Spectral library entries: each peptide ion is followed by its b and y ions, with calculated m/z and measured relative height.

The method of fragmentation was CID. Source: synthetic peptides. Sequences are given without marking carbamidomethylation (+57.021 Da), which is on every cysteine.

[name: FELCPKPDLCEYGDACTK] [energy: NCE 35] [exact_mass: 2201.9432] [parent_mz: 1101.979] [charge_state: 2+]
MZ 390.202 INT 0.060 <b3>
MZ 408.191 INT 0.120 <y3>
MZ 479.228 INT 0.390 <y4>
MZ 550.233 INT 0.110 <b4>
MZ 552.210 INT 0.020 <y9++>
MZ 594.255 INT 0.030 <y5>
MZ 647.286 INT 0.010 <b5>
MZ 651.277 INT 0.160 <y6>
MZ 666.266 INT 0.010 <y11++>
MZ 695.312 INT 0.030 <b11++>
MZ 714.792 INT 0.060 <y12++>
MZ 775.381 INT 0.060 <b6>
MZ 776.844 INT 0.030 <b12++>
MZ 778.840 INT 0.040 <y13++>
MZ 805.355 INT 0.030 <b13++>
MZ 814.340 INT 0.270 <y7>
MZ 827.366 INT 0.390 <y14++>
MZ 862.868 INT 0.020 <b14++>
MZ 872.433 INT 0.030 <b7>
MZ 898.387 INT 0.130 <b15++>
MZ 907.381 INT 0.370 <y15++>
MZ 943.383 INT 0.080 <y8>
MZ 963.923 INT 0.860 <y16++>
MZ 978.402 INT 0.020 <b16++>
MZ 987.460 INT 0.350 <b8>
MZ 1028.926 INT 0.070 <b17++>
MZ 1216.497 INT 0.390 <y10>
MZ 1260.575 INT 0.030 <b10>
MZ 1331.524 INT 0.040 <y11>
MZ 1389.618 INT 0.130 <b11>
MZ 1428.577 INT 1.000 <y12>
MZ 1552.681 INT 0.110 <b12>
MZ 1556.672 INT 0.050 <y13>
MZ 1609.703 INT 0.020 <b13>
MZ 1653.725 INT 0.500 <y14>
MZ 1724.729 INT 0.300 <b14>
MZ 1795.767 INT 0.060 <b15>
MZ 1813.755 INT 0.020 <y15>
MZ 1955.797 INT 0.020 <b16>

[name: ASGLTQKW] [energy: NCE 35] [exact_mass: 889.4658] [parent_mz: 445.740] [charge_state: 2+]
MZ 159.076 INT 0.180 <b2>
MZ 205.097 INT 0.420 <y1>
MZ 216.098 INT 0.070 <b3>
MZ 329.182 INT 0.300 <b4>
MZ 333.192 INT 0.180 <y2>
MZ 338.195 INT 0.010 <y5++>
MZ 343.695 INT 0.030 <b7++>
MZ 366.706 INT 0.070 <y6++>
MZ 410.222 INT 0.200 <y7++>
MZ 430.230 INT 0.120 <b5>
MZ 461.251 INT 0.190 <y3>
MZ 558.288 INT 0.130 <b6>
MZ 562.298 INT 1.000 <y4>
MZ 675.382 INT 0.090 <y5>
MZ 686.383 INT 0.550 <b7>
MZ 732.404 INT 0.570 <y6>
MZ 819.436 INT 0.050 <y7>

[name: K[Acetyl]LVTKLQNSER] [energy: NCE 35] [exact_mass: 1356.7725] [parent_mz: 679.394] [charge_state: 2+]
MZ 284.197 INT 0.290 <b2>
MZ 304.162 INT 0.020 <y2>
MZ 306.708 INT 0.010 <b5++>
MZ 383.265 INT 0.420 <b3>
MZ 391.194 INT 0.070 <y3>
MZ 437.741 INT 0.050 <y7++>
MZ 484.313 INT 0.100 <b4>
MZ 488.265 INT 0.110 <y8++>
MZ 505.237 INT 0.180 <y4>
MZ 537.799 INT 0.310 <y9++>
MZ 594.341 INT 0.160 <y10++>
MZ 612.408 INT 0.050 <b5>
MZ 633.295 INT 0.380 <y5>
MZ 725.492 INT 0.160 <b6>
MZ 746.379 INT 0.790 <y6>
MZ 853.551 INT 0.080 <b7>
MZ 874.474 INT 0.440 <y7>
MZ 967.594 INT 0.050 <b8>
MZ 975.522 INT 1.000 <y8>
MZ 1054.625 INT 0.020 <b9>
MZ 1074.590 INT 0.630 <y9>
MZ 1183.668 INT 0.080 <b10>
MZ 1187.674 INT 0.030 <y10>